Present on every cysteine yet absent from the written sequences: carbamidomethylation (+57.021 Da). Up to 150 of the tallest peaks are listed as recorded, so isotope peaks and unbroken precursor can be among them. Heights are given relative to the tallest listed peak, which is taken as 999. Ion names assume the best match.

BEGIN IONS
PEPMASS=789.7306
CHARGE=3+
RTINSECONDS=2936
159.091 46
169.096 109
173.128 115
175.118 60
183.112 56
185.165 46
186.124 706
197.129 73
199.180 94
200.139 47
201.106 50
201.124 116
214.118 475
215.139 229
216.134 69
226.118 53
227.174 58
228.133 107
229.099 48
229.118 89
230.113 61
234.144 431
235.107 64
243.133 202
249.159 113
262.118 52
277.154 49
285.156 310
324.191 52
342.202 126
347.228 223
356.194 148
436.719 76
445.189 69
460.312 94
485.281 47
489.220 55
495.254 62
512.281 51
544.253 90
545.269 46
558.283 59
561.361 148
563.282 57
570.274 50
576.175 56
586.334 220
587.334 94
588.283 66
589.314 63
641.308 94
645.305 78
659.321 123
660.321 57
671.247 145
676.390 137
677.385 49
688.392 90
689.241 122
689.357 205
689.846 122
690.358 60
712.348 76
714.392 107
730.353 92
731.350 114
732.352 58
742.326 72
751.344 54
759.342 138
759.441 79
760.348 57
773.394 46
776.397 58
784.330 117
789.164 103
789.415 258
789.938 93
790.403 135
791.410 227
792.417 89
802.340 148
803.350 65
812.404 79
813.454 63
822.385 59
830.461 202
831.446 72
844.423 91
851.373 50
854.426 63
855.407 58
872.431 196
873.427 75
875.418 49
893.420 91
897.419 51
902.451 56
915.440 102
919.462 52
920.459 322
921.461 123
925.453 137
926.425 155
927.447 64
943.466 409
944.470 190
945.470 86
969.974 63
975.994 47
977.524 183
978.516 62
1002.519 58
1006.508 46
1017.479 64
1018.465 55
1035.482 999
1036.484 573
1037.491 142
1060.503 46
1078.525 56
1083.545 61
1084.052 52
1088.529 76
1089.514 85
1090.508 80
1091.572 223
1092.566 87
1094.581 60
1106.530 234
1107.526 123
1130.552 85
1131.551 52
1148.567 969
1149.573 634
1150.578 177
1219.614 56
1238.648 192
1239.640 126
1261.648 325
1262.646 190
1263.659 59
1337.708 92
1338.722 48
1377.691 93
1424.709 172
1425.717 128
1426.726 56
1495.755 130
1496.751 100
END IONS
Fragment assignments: [(234.144, "y2"), (347.228, "y3"), (460.312, "y4"), (561.361, "y5"), (676.390, "y6"), (791.410, "y7"), (920.459, "y8"), (1035.482, "y9"), (1148.567, "y10"), (1261.648, "y11"), (1424.709, "y12"), (1495.755, "y13"), (1006.508, "y19++"), (214.118, "b2"), (285.156, "b3"), (356.194, "b4"), (544.253, "b6"), (645.305, "b7"), (759.342, "b9"), (872.431, "b10"), (943.466, "b11"), (1106.530, "b12"), (1219.614, "b13"), (216.134, "y2-H2O"), (773.394, "y7-H2O"), (902.451, "y8-H2O"), (1017.479, "y9-H2O"), (1018.465, "y9-NH3"), (1130.552, "y10-H2O"), (742.326, "b9-NH3"), (854.426, "b10-H2O"), (855.407, "b10-NH3"), (925.453, "b11-H2O"), (1088.529, "b12-H2O"), (1089.514, "b12-NH3"), (186.124, "a2"), (731.350, "a9"), (173.128, "int(IS-CO)"), (183.112, "int(IS-H2O)"), (197.129, "int(TL-H2O)"), (199.180, "int(IL-CO)"), (201.124, "int(IS)"), (215.139, "int(TL)"), (227.174, "int(IL)"), (228.133, "int(GGL)"), (229.118, "int(LD)"), (235.107, "int(AY)"), (249.159, "int(YI-CO)"), (277.154, "int(YI)"), (342.202, "int(ILD)"), (445.189, "int(DDTL)"), (732.352, "a9 iso1"), (760.348, "b9 iso1"), (792.417, "y7 iso1"), (873.427, "b10 iso1"), (921.461, "y8 iso1"), (944.470, "b11 iso1"), (945.470, "b11 iso2"), (1036.484, "y9 iso1"), (1037.491, "y9 iso2"), (1090.508, "b12-NH3 iso1"), (1107.526, "b12 iso1"), (1131.551, "y10-H2O iso1"), (1149.573, "y10 iso1"), (1150.578, "y10 iso2"), (1262.646, "y11 iso1"), (1263.659, "y11 iso2"), (1425.717, "y12 iso1"), (1426.726, "y12 iso2"), (1496.751, "y13 iso1")]
Match: NVAAGMTGGLAYILDEDDTLISK
Chance of being right: 99%
Also possible: none close
Calculated monoisotopic mass: 2366.1675 Da
Precursor mass error: +1.0 ppm
Share of listed intensity explained: 64%
Cleavages seen: 18 of 22
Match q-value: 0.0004
Order not shown by the fragments: N1-V2, G5-M6, S22-K23

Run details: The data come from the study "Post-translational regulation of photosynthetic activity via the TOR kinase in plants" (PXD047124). The origin of the sample is Nicotiana benthamiana. Agroinfiltrated leaves; biotin-labelled proteins enriched on streptavidin beads, or GFP-fusions immunoprecipitated with anti-GFP nanobody beads; on-bead or S-trap trypsin digestion; C18 nanoLC, Q Exactive Plus positive mode, top-10 DDA. The sample: material: leaf; treatment: AZD-8055 (TOR inhibitor); dose: 10 µM. For digestion, trypsin was used. Fragmentation technique: HCD.